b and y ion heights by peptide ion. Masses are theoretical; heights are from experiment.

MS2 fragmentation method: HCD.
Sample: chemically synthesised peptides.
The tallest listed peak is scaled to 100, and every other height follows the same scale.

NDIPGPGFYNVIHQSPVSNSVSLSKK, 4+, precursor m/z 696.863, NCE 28
147.1128 7 y1
230.0771 67 b2
343.1612 60 b3
362.2398 4 y3
374.7318 1 y7²⁺
475.2693 2 y9²⁺
562.3559 9 y5
573.3299 8 y11²⁺
616.8459 4 y12²⁺
661.4243 2 y6
680.8752 3 y13²⁺
749.4046 11 y14²⁺
763.4059 30 y21³⁺
782.4131 13 y22³⁺
798.3781 1 b8
805.9467 5 y15²⁺
814.7640 100 y23³⁺
852.4587 2 y24³⁺
912.5023 5 y17²⁺
949.5313 10 y9
994.0340 8 y18²⁺
1062.5109 1 b20²⁺
1067.5682 3 y19²⁺
1096.0790 5 y20²⁺
1144.6053 5 y21²⁺
1145.6525 19 y11
1173.1161 9 y22²⁺
1232.6844 10 y12
1360.7430 2 y13

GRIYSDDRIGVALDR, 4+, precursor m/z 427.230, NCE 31
175.1190 56 y1
202.1186 3 y3²⁺
214.1299 18 b2
237.6372 5 y4²⁺
289.1583 4 b5²⁺
290.1459 46 y2
327.2139 23 b3
403.2299 67 y3
450.2747 10 y8²⁺
474.2671 52 y4
482.2358 16 b8²⁺
490.2773 13 b4
507.7882 42 y9²⁺
538.7778 5 b9²⁺
565.3016 35 y10²⁺
567.2885 100 b10²⁺
573.3355 2 y5
577.3093 4 b5
608.8177 36 y11²⁺
616.8228 50 b11²⁺
630.3569 7 y6
652.3413 20 b12²⁺
692.3362 13 b6
743.4410 2 y7
807.3632 4 b7

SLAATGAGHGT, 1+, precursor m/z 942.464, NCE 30
201.1234 9 b2
272.1605 15 b3
314.1459 100 y3
343.1976 10 b4
371.1674 77 y4
442.2045 34 y5
444.2453 7 b5
499.2259 78 y6
501.2667 9 b6
572.3038 8 b7
600.2736 61 y7
629.3253 8 b8
671.3107 38 y8
742.3478 33 y9
766.3842 69 b9
823.4057 49 b10

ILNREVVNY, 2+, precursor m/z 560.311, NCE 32
182.0812 34 y1
227.1754 10 b2
296.1241 28 y2
313.6847 4 b5²⁺
363.2189 4 b6²⁺
395.1925 3 y3
497.3195 6 b4
626.3621 28 b5
725.4304 72 b6
779.4046 3 y6
824.4988 100 b7
893.4476 38 y7
938.5418 46 b8
1006.5316 14 y8

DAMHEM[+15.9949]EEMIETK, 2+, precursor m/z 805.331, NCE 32
147.1128 44 y1
187.0713 12 b2
248.1605 100 y2
377.2031 29 y3
455.1707 39 b4
490.2871 15 y4
495.1706 11 b8²⁺
560.6909 4 b9²⁺
584.2133 36 b5
621.3276 12 y5
646.7785 47 y10²⁺
712.2988 15 y11²⁺
731.2487 10 b6
747.8173 6 y12²⁺
750.3702 7 y6
860.2913 13 b7
879.4128 8 y7
989.3339 42 b8
1026.4482 12 y8
1120.3744 43 b9
1155.4908 18 y9
1233.4585 16 b10
1292.5497 8 y10
1362.5011 13 b11